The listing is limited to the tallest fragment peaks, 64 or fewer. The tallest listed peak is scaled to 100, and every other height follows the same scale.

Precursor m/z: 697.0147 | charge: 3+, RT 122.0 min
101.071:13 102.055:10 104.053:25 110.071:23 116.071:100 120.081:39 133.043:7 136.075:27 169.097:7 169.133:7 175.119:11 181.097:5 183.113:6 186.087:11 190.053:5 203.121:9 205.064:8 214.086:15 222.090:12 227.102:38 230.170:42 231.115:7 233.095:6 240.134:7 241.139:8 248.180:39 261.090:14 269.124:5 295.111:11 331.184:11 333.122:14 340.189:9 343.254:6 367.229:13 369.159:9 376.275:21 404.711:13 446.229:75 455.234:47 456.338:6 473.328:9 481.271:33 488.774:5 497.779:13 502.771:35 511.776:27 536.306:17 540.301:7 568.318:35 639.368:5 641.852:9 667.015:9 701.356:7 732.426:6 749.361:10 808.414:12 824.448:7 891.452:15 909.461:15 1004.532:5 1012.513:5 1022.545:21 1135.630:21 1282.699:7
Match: (+229.16)-HNPTETILFM(+15.99)GQVMEP
Match probability: 55%
Also possible: (+229.16)-HNPTETILFMGQVM(+15.99)EP 40%
Assigned peaks (best match):
- 101.071: imm Q
- 102.055: imm E
- 104.053: imm M
- 110.071: imm H
- 116.071: y1
- 120.081: imm F
- 186.087: int(GQ)
- 203.121: int(VM-28)
- 205.064: int(M(+15.99)G)
- 227.102: y2-18
- 230.170: intact tag
- 231.115: int(VM)
- 233.095: int(ME-28)
- 241.139: b2^2+
- 261.090: int(ME)
- 295.111: int(FM(+15.99))
- 331.184: b4-18^2+
- 333.122: int(M(+15.99)GQ)
- 340.189: b4^2+
- 367.229: b1
- 404.711: b5^2+
- 446.229: b6-18^2+
- 455.234: b6^2+
- 481.271: b2
- 502.771: b7-18^2+
- 511.776: b7^2+
- 568.318: b8^2+
- 641.852: b9^2+
- 808.414: b5
- 891.452: b6-18
- 909.461: b6
- 1004.532: b7-18
- 1022.545: b7
- 1135.630: b8
- 1282.699: b9

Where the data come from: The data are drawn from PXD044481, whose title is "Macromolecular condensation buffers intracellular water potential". Biological source: Mus musculus. Lysis in urea, Lys-C/trypsin digestion, TMT10plex labelling, pooled, basic pH reverse-phase fractionation into 18 fractions, nanoLC-MS/MS on Q Exactive Plus, data-dependent acquisition. The sample: material: primary lung fibroblasts; tmt channels: control, hypoosmotic, hyperosmotic, low temperature, high temperature (duplicates) mixed in one run. Proteins were subjected to digestion with trypsin. The experiment used HCD for fragmentation.